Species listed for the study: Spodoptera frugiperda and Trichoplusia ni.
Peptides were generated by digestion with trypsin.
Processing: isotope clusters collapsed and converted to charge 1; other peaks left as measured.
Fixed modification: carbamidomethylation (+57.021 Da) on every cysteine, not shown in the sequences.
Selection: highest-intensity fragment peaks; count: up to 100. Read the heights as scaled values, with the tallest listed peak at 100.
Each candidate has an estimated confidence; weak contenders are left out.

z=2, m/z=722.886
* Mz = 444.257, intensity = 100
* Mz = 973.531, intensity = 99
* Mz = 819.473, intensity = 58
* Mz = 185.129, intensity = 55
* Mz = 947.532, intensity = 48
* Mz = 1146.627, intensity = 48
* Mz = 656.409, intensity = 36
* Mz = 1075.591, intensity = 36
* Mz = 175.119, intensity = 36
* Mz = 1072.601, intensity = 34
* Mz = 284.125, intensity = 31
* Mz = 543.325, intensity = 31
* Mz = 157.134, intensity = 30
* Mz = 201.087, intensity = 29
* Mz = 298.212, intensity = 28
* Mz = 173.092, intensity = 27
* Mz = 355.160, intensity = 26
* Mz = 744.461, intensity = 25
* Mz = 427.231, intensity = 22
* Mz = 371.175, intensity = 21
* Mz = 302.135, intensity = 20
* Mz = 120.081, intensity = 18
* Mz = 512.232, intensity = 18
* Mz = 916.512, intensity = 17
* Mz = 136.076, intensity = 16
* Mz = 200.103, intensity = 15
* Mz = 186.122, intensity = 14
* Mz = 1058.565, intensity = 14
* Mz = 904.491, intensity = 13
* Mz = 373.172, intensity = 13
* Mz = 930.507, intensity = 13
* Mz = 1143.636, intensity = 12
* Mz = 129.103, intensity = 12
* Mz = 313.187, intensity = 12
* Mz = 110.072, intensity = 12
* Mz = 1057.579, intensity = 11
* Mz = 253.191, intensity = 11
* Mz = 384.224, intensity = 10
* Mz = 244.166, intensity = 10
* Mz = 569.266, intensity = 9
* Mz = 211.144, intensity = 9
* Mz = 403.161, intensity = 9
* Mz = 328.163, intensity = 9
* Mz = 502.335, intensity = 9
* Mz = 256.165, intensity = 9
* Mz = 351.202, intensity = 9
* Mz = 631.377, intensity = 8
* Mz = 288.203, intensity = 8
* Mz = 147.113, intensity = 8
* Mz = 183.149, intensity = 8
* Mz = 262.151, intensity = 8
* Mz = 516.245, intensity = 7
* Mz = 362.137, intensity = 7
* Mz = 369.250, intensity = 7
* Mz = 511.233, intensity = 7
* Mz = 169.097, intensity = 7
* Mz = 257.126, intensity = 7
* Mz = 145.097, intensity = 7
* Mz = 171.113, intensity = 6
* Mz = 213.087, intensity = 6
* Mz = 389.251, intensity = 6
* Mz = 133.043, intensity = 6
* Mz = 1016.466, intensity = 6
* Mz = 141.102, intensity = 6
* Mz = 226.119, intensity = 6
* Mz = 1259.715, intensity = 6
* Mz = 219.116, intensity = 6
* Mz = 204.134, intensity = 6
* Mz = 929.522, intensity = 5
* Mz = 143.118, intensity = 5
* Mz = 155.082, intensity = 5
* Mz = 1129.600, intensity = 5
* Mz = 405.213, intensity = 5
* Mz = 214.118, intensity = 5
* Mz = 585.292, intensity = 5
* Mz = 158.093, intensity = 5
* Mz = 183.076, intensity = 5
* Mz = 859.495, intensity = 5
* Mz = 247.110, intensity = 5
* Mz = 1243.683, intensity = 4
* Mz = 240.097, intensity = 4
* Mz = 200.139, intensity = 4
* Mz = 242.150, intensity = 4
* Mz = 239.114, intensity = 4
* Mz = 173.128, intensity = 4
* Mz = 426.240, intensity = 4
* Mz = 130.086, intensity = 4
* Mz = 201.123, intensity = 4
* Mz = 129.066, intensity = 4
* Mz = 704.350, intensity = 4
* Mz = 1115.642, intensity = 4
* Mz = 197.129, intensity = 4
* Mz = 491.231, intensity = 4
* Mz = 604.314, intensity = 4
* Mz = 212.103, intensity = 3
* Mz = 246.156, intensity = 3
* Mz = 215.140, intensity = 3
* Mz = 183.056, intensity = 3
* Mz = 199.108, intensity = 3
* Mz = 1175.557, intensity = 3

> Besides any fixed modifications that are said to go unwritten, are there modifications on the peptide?
Nope.

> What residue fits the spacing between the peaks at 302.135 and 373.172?
Subtraction gives 71.037, which matches the residue mass of alanine (A) (71.037).

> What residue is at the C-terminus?
R = arginine.

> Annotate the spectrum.
m/z 158.093: y1-NH3
m/z 173.092: a2
m/z 175.119: y1
m/z 183.076: b2-H2O
m/z 201.087: b2
m/z 214.118: int VGG
m/z 284.125: b3-H2O
m/z 302.135: b3
m/z 355.160: b4-H2O
m/z 373.172: b4
m/z 389.251: y3
m/z 502.335: y4
m/z 631.377: y5
m/z 744.461: y6
m/z 859.495: y7
m/z 916.512: y8
m/z 973.531: y9
m/z 1072.601: y10
m/z 1143.636: y11

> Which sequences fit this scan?
AETAVGGDIEILTR - 0.98

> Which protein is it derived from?
LOW QUALITY PROTEIN: mucin-17-like (LOC118274258, A0A9R0ENX4, Spodoptera frugiperda), residues 103 to 116; the same sequence is also encoded elsewhere (other genes: 1).

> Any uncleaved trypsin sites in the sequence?
None.